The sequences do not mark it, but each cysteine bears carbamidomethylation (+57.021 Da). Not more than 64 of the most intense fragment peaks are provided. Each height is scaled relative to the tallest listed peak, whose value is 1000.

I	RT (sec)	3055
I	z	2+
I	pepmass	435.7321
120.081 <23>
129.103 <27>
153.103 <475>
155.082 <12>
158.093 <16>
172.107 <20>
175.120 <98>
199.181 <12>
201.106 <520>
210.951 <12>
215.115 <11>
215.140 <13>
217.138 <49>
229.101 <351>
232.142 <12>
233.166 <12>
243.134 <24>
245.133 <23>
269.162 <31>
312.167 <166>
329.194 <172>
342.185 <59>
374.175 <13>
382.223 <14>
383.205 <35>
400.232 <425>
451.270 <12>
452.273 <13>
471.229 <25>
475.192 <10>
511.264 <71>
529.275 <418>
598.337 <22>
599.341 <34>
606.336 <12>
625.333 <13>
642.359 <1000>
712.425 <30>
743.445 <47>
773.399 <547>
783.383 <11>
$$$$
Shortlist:
1) PMLEAPGR [near certain, 99%]
Molecular formula: C37H63N11O11S
Precursor mass error: +7.7 ppm
Bond coverage: 7 of 7
Order not fixed by the main ion series: none
Identified fragments:
642.359,y6
773.399,y7
201.106,a2
400.232,y4
529.275,y5
229.101,b2
329.194,y3
312.167,y3-NH3
175.120,y1
511.264,y5-H2O
342.185,b3
217.138,internal-ML-CO
383.205,y4-NH3
471.229,b4
243.134,internal-LE
245.133,internal-ML
158.093,y1-NH3
382.223,y4-H2O
215.140,internal-LE-CO
374.175,internal-MLE
625.333,y6-NH3
232.142,y2
155.082,internal-PG
215.115,y2-NH3

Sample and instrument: Species sampled: Homo sapiens. Ion dissociation was performed by HCD.